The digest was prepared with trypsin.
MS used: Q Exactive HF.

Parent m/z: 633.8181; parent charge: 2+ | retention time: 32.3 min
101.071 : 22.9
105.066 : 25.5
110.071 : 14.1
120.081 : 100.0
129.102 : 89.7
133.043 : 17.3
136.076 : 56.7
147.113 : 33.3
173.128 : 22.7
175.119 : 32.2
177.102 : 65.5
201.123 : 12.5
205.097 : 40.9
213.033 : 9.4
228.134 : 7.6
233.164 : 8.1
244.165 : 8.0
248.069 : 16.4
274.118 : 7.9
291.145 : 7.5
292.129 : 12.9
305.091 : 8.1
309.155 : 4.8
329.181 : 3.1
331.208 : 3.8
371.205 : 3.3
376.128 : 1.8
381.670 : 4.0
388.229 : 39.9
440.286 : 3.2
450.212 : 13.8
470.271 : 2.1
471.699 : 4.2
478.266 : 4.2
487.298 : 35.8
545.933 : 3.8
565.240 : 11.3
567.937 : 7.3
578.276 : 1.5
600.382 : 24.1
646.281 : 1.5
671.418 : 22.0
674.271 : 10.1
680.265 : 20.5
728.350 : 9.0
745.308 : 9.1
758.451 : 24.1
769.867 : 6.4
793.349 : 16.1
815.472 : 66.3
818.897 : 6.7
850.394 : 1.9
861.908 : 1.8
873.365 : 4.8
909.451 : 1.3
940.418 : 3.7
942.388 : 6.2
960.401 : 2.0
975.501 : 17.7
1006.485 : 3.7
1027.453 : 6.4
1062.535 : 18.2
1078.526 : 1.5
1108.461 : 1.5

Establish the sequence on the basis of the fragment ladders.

The 2+ precursor at m/z 633.8181 corresponds to a neutral mass of 1265.622 Da.

Reading the y ions from the C-terminus, with water plus a proton (19.018) as the start:
y1 175.119: +156.101 = R
y(n) 331.208: +156.089 = maybe R, or G + V; order not shown
y(n) 388.229: +57.021 = G
y(n) 487.298: +99.069 = V
y(n) 600.382: +113.084 = L/I
y(n) 671.418: +71.036 = A
y(n) 758.451: +87.033 = S
y(n) 815.472: +57.021 = G
y(n) 975.501: +160.029 = C(+57.02)
y(n) 1062.535: +87.034 = S
How far from the last y ion to MH+? 204.09 = maybe F + G; order not shown

The b ions, taken from the N-terminus, build up from a proton (1.007):
b2 205.097: +204.090 = maybe F + G; order not shown
b3 292.129: +87.032 = S

Reading, N- to C-terminus: (204.090 Da)SC[+57.0215]GSALVG(156.089 Da)R (unresolved stretches are given as masses). L = Leu or Ile.

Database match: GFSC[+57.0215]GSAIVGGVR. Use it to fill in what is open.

- GF: calculated 204.090, observed 204.090
- GV: calculated 156.090, observed 156.089
The peptide's calculated mass is 1265.619 Da.

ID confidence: confident
Assignments: {"120.081": "imm. F", "133.043": "imm. C(cam)", "175.119": "y1+", "177.102": "a2+", "205.097": "b2+", "248.069": "int SC[+57.0215]", "274.118": "b3-H2O+", "292.129": "b3+", "305.091": "int SC[+57.0215]G", "329.181": "int GSAI", "331.208": "y3+", "371.205": "y4-NH3+", "376.128": "int C[+57.0215]GSA", "388.229": "y4+", "470.271": "y5-NH3+", "487.298": "y5+", "600.382": "y6+", "671.418": "y7+", "758.451": "y8+", "815.472": "y9+", "975.501": "y10+", "1062.535": "y11+"}